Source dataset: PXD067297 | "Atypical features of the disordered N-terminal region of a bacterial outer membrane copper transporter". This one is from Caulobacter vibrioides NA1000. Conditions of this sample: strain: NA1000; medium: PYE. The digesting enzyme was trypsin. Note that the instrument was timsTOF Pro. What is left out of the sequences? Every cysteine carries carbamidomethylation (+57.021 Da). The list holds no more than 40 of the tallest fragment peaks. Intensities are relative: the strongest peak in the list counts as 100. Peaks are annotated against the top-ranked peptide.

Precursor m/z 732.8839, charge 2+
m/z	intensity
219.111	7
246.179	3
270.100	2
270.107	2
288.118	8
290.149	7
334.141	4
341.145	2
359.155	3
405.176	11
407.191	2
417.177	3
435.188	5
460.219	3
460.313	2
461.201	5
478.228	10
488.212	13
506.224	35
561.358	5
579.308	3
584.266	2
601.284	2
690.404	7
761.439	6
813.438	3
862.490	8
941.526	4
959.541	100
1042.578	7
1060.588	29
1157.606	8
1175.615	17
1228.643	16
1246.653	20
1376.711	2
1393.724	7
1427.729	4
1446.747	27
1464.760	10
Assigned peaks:
ion	m/z
b2	219.11
y2	246.18
internal ADT-H2O	270.11
internal ADT	288.12
b3	290.15
internal FAD	334.14
b4	405.18
internal FADT	435.19
y4	460.31
a5	478.23
b5-H2O	488.21
b5	506.22
y5	561.36
y11-H2O 2+	579.31
internal PTAETT	601.28
y6	690.40
y7	761.44
y8	862.49
y9-H2O	941.53
y9	959.54
y10-H2O	1042.58
y10	1060.59
y11-H2O	1157.61
y11	1175.62
y12-H2O	1228.64
y12	1246.65
y13	1393.72
precursor	1464.76
First choice: AFADTPTAETTLVK
Confidence in the match: 99%
Modifications: none; Calculated mass: 1463.7508 Da; Intensity explained: 86%; Bond coverage: 11 of 13; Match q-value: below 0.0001; Protein: Conserved hypothetical cytosolic protein (CCNA_01139, A0A0H3C6K4); Precursor neutral mass: 1463.753 Da; Order taken from the database: T11-L12, V13-K14